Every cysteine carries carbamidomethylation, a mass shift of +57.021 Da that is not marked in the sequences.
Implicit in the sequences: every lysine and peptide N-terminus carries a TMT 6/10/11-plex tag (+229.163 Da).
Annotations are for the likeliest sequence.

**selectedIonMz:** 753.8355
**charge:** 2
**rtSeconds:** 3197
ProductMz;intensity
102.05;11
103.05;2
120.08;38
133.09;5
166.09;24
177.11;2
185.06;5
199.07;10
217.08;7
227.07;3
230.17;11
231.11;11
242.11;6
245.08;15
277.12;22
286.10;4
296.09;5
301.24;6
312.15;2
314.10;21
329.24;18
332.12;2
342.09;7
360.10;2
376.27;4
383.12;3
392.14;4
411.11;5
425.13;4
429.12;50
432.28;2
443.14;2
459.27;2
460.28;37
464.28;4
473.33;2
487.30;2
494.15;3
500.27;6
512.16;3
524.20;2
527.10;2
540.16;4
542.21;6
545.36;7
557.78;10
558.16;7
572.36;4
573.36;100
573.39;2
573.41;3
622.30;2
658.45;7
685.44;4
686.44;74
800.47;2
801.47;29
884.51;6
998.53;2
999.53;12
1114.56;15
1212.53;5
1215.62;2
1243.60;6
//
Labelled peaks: 166.09 = y1; 329.24 = b1; 460.28 = b2; 573.36 = b3; 686.44 = b4; 801.47 = b5; 1212.53 = b8; 277.12 = y2-H2O; 392.14 = y3-H2O; 884.51 = b6-H3PO4; 999.53 = b7-H3PO4; 1114.56 = b8-H3PO4; 1243.60 = b9-H3PO4; 301.24 = a1; 432.28 = a2; 545.36 = a3; 658.45 = a4; 217.08 = int(DE-CO); 227.07 = int(DE-H2O); 245.08 = int(DE); 342.09 = int(DDE-H2O); 360.10 = int(DDE); 527.10 = int(DT[Phospho]DD); 102.05 = imm(E); 120.08 = imm(F); 230.17 = tag ion
First choice: VMLIDT[Phospho]DDEF
Match probability: 99%
PTMs: phosphorylation on T6
Matched intensity: 69%
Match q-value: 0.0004
Source protein: Transmembrane protein 184A (tmem184a, Q6PFI3)
Protein positions: 411-420
Taxon: Danio rerio
Measured neutral mass: 1505.656 Da
Order not shown by the fragments: T6-D8

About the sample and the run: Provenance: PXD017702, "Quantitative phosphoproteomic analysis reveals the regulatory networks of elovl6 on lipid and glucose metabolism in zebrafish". The sample was obtained from Danio rerio. Experimental condition: material: liver; extract: IMAC phosphopeptide enrichment; tmt mix: wild type and elovl6 knockout livers. The proteins were cleaved with trypsin. How were the spectra acquired? On Q Exactive Plus, using HCD.